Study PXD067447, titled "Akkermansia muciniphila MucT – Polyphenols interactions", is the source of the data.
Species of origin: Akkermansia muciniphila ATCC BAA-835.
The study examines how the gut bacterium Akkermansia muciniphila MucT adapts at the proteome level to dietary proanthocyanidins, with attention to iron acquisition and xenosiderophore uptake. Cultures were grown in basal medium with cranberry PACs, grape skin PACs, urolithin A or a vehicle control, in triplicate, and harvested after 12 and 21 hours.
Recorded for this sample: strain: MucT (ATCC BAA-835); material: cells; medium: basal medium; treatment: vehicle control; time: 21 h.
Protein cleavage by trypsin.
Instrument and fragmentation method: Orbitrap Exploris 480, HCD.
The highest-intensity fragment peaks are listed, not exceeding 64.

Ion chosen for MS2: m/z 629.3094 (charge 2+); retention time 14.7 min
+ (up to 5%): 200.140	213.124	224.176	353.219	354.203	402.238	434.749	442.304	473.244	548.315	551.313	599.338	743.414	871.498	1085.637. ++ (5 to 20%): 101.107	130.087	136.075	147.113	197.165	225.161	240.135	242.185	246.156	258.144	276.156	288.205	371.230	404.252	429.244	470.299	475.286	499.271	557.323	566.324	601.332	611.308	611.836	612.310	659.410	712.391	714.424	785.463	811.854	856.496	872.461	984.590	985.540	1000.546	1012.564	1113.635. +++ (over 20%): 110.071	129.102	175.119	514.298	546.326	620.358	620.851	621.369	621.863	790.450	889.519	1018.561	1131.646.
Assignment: MEERWHTLR
Reliability: fairly high, 90%
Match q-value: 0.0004 | Protein: Uncharacterized protein (Amuc_2160, B2UPT9) | Position in protein: 90-98 | Species: Akkermansia muciniphila | Order taken from the database: M1-E2, W5-T7
Labelled peaks: 110.071: imm. H, 175.119: y1, 288.205: y2, 434.749: y6^2+, 499.271: y7^2+, 712.391: y5